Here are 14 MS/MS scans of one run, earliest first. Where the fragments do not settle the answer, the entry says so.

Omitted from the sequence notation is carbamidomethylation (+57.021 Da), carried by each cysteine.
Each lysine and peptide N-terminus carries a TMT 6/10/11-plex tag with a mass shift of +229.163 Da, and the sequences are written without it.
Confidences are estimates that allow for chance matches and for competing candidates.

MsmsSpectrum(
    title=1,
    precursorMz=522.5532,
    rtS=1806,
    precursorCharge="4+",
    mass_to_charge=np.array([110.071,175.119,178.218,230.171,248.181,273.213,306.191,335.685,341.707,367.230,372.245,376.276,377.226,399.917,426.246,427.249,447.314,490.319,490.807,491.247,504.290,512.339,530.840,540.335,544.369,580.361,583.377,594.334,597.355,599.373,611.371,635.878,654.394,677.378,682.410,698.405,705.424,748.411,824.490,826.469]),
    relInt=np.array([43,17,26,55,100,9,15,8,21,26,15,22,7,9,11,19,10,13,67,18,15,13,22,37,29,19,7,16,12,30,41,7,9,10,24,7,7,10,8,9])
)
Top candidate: not identified

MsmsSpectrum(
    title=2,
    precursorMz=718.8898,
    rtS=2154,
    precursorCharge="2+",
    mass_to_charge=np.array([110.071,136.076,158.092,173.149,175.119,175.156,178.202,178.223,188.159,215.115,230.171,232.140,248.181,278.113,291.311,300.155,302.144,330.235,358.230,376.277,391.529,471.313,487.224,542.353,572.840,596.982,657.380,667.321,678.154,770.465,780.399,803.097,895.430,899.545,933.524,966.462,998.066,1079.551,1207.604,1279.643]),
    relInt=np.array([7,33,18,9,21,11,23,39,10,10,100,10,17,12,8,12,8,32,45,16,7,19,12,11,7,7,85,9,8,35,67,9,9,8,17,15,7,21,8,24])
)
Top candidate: QLADLYNASGR
Estimated confidence: confident, 99%
Identified fragments: 175.119 [y_1]; 232.140 [y_2]; 667.321 [y_6]; 780.399 [y_7]; 895.430 [y_8]; 966.462 [y_9]; 1079.551 [y_10]; 358.230 [b_1]; 471.313 [b_2]; 542.353 [b_3]; 657.380 [b_4]; 770.465 [b_5]; 933.524 [b_6]; 158.092 [y_1-NH3]; 215.115 [y_2-NH3]; 302.144 [y_3-NH3]; 487.224 [y_5-NH3]; 330.235 [a_1]; 278.113 [internal YN]; 300.155 [internal LAD]; 136.076 [Imm-Y]; 230.171 [cleaved tag]

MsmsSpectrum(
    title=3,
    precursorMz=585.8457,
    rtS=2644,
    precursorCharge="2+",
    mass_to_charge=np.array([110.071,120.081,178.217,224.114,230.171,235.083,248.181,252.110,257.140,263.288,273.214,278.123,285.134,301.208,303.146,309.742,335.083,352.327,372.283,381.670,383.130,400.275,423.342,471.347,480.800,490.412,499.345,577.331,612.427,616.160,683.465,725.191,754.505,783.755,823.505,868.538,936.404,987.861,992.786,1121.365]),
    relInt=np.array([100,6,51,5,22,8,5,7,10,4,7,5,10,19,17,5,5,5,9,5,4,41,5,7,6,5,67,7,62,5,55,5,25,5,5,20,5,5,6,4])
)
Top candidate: AVVLAANHF
Estimated confidence: confident, 99%
Identified fragments: 303.146 [y_2]; 301.208 [b_1]; 400.275 [b_2]; 499.345 [b_3]; 612.427 [b_4]; 683.465 [b_5]; 754.505 [b_6]; 868.538 [b_7]; 285.134 [y_2-H2O]; 273.214 [a_1]; 372.283 [a_2]; 471.347 [a_3]; 577.331 [prec-NH3++]; 224.114 [internal NH-CO]; 252.110 [internal NH]; 110.071 [Imm-H]; 120.081 [Imm-F]; 230.171 [cleaved tag]

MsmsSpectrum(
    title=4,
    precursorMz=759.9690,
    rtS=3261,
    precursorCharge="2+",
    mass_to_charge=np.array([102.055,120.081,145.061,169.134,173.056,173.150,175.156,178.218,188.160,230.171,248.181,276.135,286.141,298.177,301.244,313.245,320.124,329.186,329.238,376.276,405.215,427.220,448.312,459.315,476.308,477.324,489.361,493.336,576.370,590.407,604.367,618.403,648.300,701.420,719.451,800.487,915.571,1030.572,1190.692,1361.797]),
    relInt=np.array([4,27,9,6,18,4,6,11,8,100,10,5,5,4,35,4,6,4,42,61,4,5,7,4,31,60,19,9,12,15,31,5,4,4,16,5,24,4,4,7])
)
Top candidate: VFQPVTELK
Estimated confidence: confident, 99%
Identified fragments: 376.276 [y_1]; 489.361 [y_2]; 618.403 [y_3]; 719.451 [y_4]; 915.571 [y_6]; 1190.692 [y_8]; 329.238 [b_1]; 476.308 [b_2]; 604.367 [b_3]; 701.420 [b_4]; 800.487 [b_5]; 1030.572 [b_7]; 301.244 [a_1]; 448.312 [a_2]; 576.370 [a_3]; 276.135 [internal FQ]; 298.177 [internal PVT]; 427.220 [internal PVTE]; 102.055 [Imm-E]; 120.081 [Imm-F]; 230.171 [cleaved tag]

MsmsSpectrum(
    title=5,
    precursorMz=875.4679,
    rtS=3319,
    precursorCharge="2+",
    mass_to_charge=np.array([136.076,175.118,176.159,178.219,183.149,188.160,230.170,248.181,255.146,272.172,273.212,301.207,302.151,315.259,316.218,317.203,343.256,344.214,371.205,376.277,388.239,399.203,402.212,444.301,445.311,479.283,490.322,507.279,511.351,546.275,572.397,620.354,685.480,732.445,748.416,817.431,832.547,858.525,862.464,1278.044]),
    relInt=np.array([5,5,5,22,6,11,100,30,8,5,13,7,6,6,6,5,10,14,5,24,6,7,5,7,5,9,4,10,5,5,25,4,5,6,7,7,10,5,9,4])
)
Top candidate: NYLQNAPPGFFPR
Estimated confidence: confident, 99%
Identified fragments: 175.118 [y_1]; 272.172 [y_2]; 817.431 [y_7]; 344.214 [b_1]; 507.279 [b_2]; 620.354 [b_3]; 748.416 [b_4]; 862.464 [b_5]; 255.146 [y_2-NH3]; 402.212 [y_3-NH3]; 316.218 [a_1]; 479.283 [a_2]; 302.151 [internal PGF]; 399.203 [internal PPGF]; 136.076 [Imm-Y]; 230.170 [cleaved tag]

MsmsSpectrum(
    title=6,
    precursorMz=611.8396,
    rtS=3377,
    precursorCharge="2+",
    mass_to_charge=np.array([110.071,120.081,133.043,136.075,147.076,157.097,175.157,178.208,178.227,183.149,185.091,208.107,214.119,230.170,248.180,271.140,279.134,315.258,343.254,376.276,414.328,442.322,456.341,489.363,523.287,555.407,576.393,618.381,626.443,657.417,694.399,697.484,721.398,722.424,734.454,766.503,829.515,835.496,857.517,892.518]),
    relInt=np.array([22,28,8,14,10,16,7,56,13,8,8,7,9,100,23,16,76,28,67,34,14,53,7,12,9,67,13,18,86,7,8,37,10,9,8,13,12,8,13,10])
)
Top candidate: LVLAACSPY
Estimated confidence: confident, 99%
Identified fragments: 279.134 [y_2]; 343.254 [b_1]; 442.322 [b_2]; 555.407 [b_3]; 626.443 [b_4]; 697.484 [b_5]; 857.517 [b_6]; 315.258 [a_1]; 414.328 [a_2]; 829.515 [a_6]; 157.097 [internal SP-CO]; 185.091 [internal SP]; 133.043 [Imm-C(cam)]; 136.075 [Imm-Y]; 230.170 [cleaved tag]

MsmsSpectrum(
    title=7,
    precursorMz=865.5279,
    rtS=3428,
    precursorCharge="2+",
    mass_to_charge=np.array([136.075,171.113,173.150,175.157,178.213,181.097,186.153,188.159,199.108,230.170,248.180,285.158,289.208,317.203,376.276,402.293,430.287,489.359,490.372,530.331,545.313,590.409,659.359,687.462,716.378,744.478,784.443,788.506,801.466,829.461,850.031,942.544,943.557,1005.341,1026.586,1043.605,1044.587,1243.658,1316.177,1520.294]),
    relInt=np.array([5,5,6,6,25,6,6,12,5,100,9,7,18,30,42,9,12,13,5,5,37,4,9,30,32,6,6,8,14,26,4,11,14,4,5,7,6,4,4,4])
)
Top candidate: SIDNGLLTPTLK
Estimated confidence: confident, 99%
Identified fragments: 376.276 [y_1]; 489.359 [y_2]; 590.409 [y_3]; 687.462 [y_4]; 788.506 [y_5]; 317.203 [b_1]; 430.287 [b_2]; 545.313 [b_3]; 659.359 [b_4]; 716.378 [b_5]; 829.461 [b_6]; 942.544 [b_7]; 1043.605 [b_8]; 289.208 [a_1]; 402.293 [a_2]; 801.466 [a_6]; 171.113 [internal GL]; 181.097 [internal TP-H2O]; 199.108 [internal TP]; 285.158 [internal NGL]; 230.170 [cleaved tag]

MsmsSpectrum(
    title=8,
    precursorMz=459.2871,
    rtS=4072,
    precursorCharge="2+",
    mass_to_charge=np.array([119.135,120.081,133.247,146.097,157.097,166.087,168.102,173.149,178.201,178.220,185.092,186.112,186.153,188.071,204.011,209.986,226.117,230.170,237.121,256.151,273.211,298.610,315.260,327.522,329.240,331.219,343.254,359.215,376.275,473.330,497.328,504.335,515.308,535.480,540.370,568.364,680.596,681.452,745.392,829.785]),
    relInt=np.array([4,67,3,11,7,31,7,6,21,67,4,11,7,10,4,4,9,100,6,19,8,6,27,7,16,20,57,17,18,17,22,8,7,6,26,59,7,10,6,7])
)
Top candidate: LPGALAF
Estimated confidence: probable, 95%
Identified fragments: 166.087 [y_1]; 237.121 [y_2]; 343.254 [b_1]; 497.328 [b_3]; 568.364 [b_4]; 681.452 [b_5]; 315.260 [a_1]; 540.370 [a_4]; 226.117 [internal PGA]; 120.081 [Imm-F]; 230.170 [cleaved tag]

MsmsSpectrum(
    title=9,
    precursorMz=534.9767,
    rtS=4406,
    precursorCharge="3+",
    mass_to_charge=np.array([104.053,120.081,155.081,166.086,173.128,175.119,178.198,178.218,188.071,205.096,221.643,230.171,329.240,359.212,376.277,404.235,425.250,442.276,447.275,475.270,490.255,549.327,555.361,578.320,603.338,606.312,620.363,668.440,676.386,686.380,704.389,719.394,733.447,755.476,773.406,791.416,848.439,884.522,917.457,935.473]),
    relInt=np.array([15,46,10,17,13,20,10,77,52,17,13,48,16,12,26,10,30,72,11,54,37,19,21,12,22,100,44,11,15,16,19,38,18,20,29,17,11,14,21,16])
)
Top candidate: SSAMLESLLPGIR
Estimated confidence: confident, 99%
Identified fragments: 175.119 [y_1]; 442.276 [y_4]; 221.643 [y_4++]; 555.361 [y_5]; 668.440 [y_6]; 755.476 [y_7]; 884.522 [y_8]; 404.235 [b_2]; 475.270 [b_3]; 606.312 [b_4]; 719.394 [b_5]; 848.439 [b_6]; 935.473 [b_7]; 425.250 [y_4-NH3]; 917.457 [b_7-H2O]; 447.275 [a_3]; 578.320 [a_4]; 155.081 [internal PG]; 104.053 [Imm-M]; 230.171 [cleaved tag]

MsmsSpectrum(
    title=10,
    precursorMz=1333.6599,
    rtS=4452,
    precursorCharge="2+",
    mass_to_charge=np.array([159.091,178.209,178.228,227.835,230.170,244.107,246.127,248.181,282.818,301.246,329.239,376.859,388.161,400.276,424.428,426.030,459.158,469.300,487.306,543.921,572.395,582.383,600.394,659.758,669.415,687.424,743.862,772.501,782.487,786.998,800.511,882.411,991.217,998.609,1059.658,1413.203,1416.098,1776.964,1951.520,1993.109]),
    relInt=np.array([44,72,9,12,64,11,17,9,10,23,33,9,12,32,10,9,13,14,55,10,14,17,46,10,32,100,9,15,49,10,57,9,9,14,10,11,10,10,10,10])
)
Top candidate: VASISLPTSCASAGTQCLISGWGN
Estimated confidence: probable, 90%
Identified fragments: 329.239 [b_1]; 400.276 [b_2]; 487.306 [b_3]; 600.394 [b_4]; 687.424 [b_5]; 800.511 [b_6]; 998.609 [b_8]; 469.300 [b_3-H2O]; 582.383 [b_4-H2O]; 669.415 [b_5-H2O]; 301.246 [a_1]; 572.395 [a_4]; 244.107 [internal GW]; 388.161 [internal SGWG]; 159.091 [Imm-W]; 230.170 [cleaved tag]

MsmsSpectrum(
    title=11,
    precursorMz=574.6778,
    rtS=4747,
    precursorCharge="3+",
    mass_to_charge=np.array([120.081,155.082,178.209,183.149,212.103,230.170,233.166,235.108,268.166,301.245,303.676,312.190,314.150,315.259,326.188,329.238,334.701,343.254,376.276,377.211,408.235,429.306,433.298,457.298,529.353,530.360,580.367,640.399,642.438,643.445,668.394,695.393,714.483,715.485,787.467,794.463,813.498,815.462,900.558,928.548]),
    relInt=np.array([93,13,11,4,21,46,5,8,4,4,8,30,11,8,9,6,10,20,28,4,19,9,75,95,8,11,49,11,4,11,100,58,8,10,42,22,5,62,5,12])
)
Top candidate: LNPNFLVDFGK
Estimated confidence: probable, 90%
Identified fragments: 376.276 [y_1]; 433.298 [y_2]; 580.367 [y_3]; 695.393 [y_4]; 794.463 [y_5]; 343.254 [b_1]; 457.298 [b_2]; 668.394 [b_4]; 815.462 [b_5]; 928.548 [b_6]; 315.259 [a_1]; 429.306 [a_2]; 640.399 [a_4]; 787.467 [a_5]; 900.558 [a_6]; 212.103 [internal NP]; 120.081 [Imm-F]; 230.170 [cleaved tag]

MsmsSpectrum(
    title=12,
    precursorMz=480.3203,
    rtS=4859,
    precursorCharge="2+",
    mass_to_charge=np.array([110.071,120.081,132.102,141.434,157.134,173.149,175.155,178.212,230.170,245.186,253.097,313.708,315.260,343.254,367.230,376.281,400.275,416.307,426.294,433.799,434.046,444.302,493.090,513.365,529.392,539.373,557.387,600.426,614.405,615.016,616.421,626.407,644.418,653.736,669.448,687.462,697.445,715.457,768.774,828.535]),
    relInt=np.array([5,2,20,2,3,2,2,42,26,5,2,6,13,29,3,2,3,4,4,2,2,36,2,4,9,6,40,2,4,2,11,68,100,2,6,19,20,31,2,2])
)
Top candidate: LTLSALL
Estimated confidence: possible, 45%
Competing matches: LTLSALI - possible, 45%
The I/L forms fit the peaks equally well.
Identified fragments under the best match: 132.102 [y_1]; 245.186 [y_2]; 343.254 [b_1]; 444.302 [b_2]; 557.387 [b_3]; 644.418 [b_4]; 715.457 [b_5]; 828.535 [b_6]; 426.294 [b_2-H2O]; 539.373 [b_3-H2O]; 626.407 [b_4-H2O]; 697.445 [b_5-H2O]; 315.260 [a_1]; 416.307 [a_2]; 529.392 [a_3]; 616.421 [a_4]; 687.462 [a_5]; 230.170 [cleaved tag]

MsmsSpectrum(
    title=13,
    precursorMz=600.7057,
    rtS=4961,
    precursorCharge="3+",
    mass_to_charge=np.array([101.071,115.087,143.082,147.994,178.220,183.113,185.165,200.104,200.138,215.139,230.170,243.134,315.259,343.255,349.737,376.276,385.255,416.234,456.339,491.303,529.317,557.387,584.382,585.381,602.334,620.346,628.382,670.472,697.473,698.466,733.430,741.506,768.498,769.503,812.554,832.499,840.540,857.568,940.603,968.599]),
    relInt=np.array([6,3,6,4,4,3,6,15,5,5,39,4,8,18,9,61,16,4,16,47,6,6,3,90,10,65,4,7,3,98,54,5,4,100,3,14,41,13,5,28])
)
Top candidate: ILELAAQVLEDK
Estimated confidence: probable, 90%
Identified fragments: 376.276 [y_1]; 491.303 [y_2]; 620.346 [y_3]; 733.430 [y_4]; 832.499 [y_5]; 343.255 [b_1]; 456.339 [b_2]; 585.381 [b_3]; 698.466 [b_4]; 769.503 [b_5]; 840.540 [b_6]; 968.599 [b_7]; 602.334 [y_3-H2O]; 315.259 [a_1]; 557.387 [a_3]; 670.472 [a_4]; 741.506 [a_5]; 940.603 [a_7]; 115.087 [internal AA-CO]; 143.082 [internal AA]; 200.104 [internal AQ]; 215.139 [internal LE-CO]; 243.134 [internal LE]; 101.071 [Imm-Q]; 230.170 [cleaved tag]

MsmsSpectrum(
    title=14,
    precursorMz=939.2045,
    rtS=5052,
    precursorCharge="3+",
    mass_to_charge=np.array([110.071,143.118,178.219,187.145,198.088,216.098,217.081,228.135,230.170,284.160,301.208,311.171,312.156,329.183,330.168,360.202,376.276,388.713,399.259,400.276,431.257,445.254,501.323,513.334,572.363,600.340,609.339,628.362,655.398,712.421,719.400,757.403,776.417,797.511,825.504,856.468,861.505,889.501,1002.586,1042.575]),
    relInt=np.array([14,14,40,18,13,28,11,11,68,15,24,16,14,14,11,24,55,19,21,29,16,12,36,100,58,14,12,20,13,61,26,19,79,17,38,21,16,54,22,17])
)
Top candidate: AVTAM(+15.99)GILNTIDTLLSVVEDHK at M+1
Estimated confidence: probable, 90%
Identified fragments: 376.276 [y_1]; 513.334 [y_2]; 628.362 [y_3]; 757.403 [y_4]; 856.468 [y_5]; 1042.575 [y_7]; 301.208 [b_1]; 400.276 [b_2]; 501.323 [b_3]; 572.363 [b_4]; 719.400 [b_5]; 776.417 [b_6]; 889.501 [b_7]; 1002.586 [b_8]; 655.398 [b_5-CH4SO]; 712.421 [b_6-CH4SO]; 825.504 [b_7-CH4SO]; 861.505 [a_7]; 198.088 [internal NT-H2O]; 216.098 [internal NT]; 217.081 [internal DT]; 228.135 [internal LN]; 311.171 [internal LNT-H2O]; 312.156 [internal TID-H2O]; 329.183 [internal LNT]; 330.168 [internal TID]; 399.259 [internal LSVV]; 110.071 [Imm-H]; 230.170 [cleaved tag]

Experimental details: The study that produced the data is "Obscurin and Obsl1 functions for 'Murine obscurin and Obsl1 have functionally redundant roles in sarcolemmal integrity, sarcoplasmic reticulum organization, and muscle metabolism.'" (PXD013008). organism=Mus musculus. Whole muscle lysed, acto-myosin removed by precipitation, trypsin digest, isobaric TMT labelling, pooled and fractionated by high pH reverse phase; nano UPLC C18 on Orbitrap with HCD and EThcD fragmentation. Recorded for this sample: run type: fraction series; material: soleus muscle. The peptides result from digestion with trypsin. MS instrument: LTQ Orbitrap Elite | fragmentation: HCD.